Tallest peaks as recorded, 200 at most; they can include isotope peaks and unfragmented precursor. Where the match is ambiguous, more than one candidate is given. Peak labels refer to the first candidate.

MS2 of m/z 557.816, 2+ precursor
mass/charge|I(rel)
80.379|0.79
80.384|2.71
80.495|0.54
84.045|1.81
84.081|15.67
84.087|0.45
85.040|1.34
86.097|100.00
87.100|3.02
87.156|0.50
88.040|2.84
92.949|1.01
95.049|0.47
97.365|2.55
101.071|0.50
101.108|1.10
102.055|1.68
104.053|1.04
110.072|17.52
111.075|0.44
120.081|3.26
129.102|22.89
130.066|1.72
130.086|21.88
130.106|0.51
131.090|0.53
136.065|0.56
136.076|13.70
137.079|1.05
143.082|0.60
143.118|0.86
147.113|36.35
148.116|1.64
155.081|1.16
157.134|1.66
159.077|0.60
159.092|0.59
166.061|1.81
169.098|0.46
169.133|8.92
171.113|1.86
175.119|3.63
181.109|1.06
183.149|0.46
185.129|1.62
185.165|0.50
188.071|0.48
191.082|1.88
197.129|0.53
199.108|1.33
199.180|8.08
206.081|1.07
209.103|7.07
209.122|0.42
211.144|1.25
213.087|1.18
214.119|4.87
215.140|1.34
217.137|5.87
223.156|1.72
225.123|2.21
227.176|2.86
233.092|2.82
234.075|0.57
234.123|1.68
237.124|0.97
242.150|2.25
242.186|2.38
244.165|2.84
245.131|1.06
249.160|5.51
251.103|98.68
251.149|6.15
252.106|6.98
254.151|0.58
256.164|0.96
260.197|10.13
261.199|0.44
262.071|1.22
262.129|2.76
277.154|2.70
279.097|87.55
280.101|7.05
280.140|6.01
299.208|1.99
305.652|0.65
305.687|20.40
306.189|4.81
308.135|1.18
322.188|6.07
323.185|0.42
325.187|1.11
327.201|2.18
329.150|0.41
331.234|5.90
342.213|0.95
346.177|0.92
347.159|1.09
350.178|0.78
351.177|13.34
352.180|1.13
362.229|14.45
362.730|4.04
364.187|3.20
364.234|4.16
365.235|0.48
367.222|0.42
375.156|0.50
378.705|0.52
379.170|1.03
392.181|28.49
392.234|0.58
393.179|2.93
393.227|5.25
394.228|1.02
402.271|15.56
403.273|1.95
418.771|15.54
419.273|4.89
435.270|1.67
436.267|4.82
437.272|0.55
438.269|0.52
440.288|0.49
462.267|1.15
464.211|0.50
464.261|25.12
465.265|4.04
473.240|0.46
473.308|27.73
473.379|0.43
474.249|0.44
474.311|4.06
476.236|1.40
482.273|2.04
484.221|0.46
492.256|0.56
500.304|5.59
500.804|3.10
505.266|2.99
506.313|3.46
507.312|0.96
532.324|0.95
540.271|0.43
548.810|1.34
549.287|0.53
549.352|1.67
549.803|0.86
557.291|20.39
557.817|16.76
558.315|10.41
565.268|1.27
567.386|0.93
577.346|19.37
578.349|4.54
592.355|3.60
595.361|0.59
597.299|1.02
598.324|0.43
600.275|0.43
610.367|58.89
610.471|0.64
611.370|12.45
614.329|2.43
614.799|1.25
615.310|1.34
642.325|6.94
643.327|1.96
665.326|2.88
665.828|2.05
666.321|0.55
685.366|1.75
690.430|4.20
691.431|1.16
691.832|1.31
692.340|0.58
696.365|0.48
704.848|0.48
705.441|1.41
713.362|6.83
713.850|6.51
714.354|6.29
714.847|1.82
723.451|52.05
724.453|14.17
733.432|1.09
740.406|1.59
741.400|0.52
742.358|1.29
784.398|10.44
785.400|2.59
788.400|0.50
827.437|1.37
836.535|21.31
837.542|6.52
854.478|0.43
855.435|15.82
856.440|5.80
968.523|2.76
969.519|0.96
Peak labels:
m/z 147.113: y1 +K
m/z 260.197: y2 +L
m/z 331.234: y3 +A
m/z 402.271: y4 +A
m/z 473.308: y5 +A
m/z 610.367: y6 +H
m/z 305.687: y6(2+)
m/z 723.451: y7 +I
m/z 362.229: y7(2+)
m/z 836.535: y8 +I
m/z 418.771: y8(2+)
m/z 500.304: y9(2+) +Y
m/z 279.097: b2 +DY
m/z 392.181: b3 +I
m/z 505.266: b4 +I
m/z 642.325: b5 +H
m/z 713.362: b6 +A
m/z 784.398: b7 +A
m/z 855.435: b8 +A
m/z 968.523: b9 +L
m/z 129.102: y1-18
m/z 130.086: y1-17
m/z 242.186: y2-18
m/z 88.040: a1
m/z 251.103: a2
m/z 364.187: a3
m/z 614.329: a5
m/z 685.366: a6
m/z 827.437: a8
m/z 548.810: prec-18(2+)
m/z 557.817: prec(2+)
m/z 143.082: internal-AA
m/z 157.134: internal-AL-28
m/z 181.109: internal-HA-28
m/z 185.129: internal-AL
m/z 199.180: internal-II-28
m/z 209.103: internal-HA
m/z 214.119: internal-AAA
m/z 223.156: internal-IH-28
m/z 227.176: internal-II
m/z 249.160: internal-YI-28
m/z 251.149: internal-IH
m/z 256.164: internal-AAL
m/z 277.154: internal-YI
m/z 280.140: internal-HAA
m/z 322.188: internal-IHA
m/z 327.201: internal-AAAL
m/z 351.177: internal-HAAA
m/z 364.234: internal-IIH
m/z 393.227: internal-IHAA
m/z 435.270: internal-IIHA
m/z 84.081: imm. K-17
m/z 86.097: imm. L/I
m/z 101.108: imm. K
m/z 110.072: imm. H
m/z 136.076: imm. Y
m/z 87.100: imm. L/I iso1
m/z 111.075: imm. H iso1
m/z 130.106: y1-18 iso1
m/z 131.090: y1-17 iso1
m/z 137.079: imm. Y iso1
m/z 148.116: y1 iso1
m/z 252.106: a2 iso1
m/z 261.199: y2 iso1
m/z 280.101: b2 iso1
m/z 306.189: y6(2+) iso1
m/z 352.180: internal-HAAA iso1
m/z 362.730: y7(2+) iso1
m/z 365.235: internal-IIH iso1
m/z 394.228: internal-IHAA iso1
m/z 403.273: y4 iso1
m/z 419.273: y8(2+) iso1
m/z 474.311: y5 iso1
m/z 500.804: y9(2+) iso1
m/z 558.315: prec(2+) iso1
m/z 611.370: y6 iso1
m/z 643.327: b5 iso1
m/z 724.453: y7 iso1
m/z 785.400: b7 iso1
m/z 837.542: y8 iso1
m/z 856.440: b8 iso1
m/z 969.519: b9 iso1
Peptide call: DYIIHAAALK
Posterior probability: 99%
Modified residues: none
Chemical formula: C52H83N13O14
Explained intensity: 80%
Backbone bonds with an ion: 9 of 9
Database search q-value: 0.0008
Source protein: Polysaccharide biosynthesis protein CapD (Pden_0093, A1AY66)
Location: 76-85
Species: Paracoccus denitrificans
Cleavage: one end was not made by the enzyme
Order not shown by the fragments: none

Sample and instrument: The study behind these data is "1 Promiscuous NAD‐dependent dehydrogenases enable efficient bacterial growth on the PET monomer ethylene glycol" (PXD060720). Species: Paracoccus denitrificans SD1. The sample: material: cells. The digesting enzyme was trypsin. Data were collected with HCD fragmentation on Orbitrap Exploris 480.